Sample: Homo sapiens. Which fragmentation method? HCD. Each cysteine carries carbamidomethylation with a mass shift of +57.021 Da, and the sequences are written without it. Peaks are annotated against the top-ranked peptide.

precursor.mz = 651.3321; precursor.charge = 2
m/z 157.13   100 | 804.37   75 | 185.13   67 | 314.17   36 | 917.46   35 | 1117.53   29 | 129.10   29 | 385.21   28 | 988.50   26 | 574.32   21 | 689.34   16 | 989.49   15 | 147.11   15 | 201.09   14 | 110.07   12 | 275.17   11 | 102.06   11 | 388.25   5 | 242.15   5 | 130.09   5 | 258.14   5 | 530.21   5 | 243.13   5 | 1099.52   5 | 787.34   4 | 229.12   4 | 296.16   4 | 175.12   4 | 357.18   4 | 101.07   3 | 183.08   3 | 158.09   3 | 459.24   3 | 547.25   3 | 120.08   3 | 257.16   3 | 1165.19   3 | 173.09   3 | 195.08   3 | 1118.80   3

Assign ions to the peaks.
{"y1": 147.11, "y2": 275.17, "y3": 388.25, "y5": 574.32, "y6": 689.34, "y7": 804.37, "y8": 917.46, "y8++": 459.24, "y9": 988.50, "y10": 1117.53, "b2": 185.13, "b3": 314.17, "b4": 385.21, "y1-H2O": 129.10, "y1-NH3": 130.09, "y2-NH3": 258.14, "y7-NH3": 787.34, "y10-H2O": 1099.52, "b3-H2O": 296.16, "a2": 157.13, "internal EA-CO": 173.09, "internal EA-H2O": 183.08, "internal EA": 201.09, "internal LN[Deamidated]": 229.12, "internal LQ": 242.15, "internal IE": 243.13, "immonium Q": 101.07, "immonium E": 102.06}

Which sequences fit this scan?
AIEALN[Deamidated]DGELQK - 99%